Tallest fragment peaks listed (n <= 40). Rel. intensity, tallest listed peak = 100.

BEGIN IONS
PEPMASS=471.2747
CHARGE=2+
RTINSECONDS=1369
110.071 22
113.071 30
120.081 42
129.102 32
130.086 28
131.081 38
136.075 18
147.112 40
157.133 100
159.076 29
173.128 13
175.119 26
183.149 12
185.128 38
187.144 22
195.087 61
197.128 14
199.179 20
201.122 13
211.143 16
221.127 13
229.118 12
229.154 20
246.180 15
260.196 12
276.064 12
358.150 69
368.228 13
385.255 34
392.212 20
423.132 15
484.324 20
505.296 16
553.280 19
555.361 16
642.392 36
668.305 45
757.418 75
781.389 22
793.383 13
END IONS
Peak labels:
157.13 a(2)
757.42 y(7)
185.13 b(2)
642.39 y(6)
385.26 y(3)
175.12 y(1)
484.32 y(4)
555.36 y(5)
368.23 y(3)-NH3
Rank 1: ALDSAVPLR
Confidence: very high
Mods: none; Molecular formula: C41H72N12O13; Mass error: +0.7 ppm; Share of listed intensity explained: 32%; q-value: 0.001; Precursor neutral mass: 940.535 Da

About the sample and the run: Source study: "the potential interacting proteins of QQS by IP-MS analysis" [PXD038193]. The sample was prepared from Arabidopsis thaliana. The sample: material: anthers; time: flower stage 12-15; genotype: wild type; extract: anti-FLAG immunoprecipitation. Protein digestion was performed with trypsin. MS2 spectra: HCD, acquired on LTQ.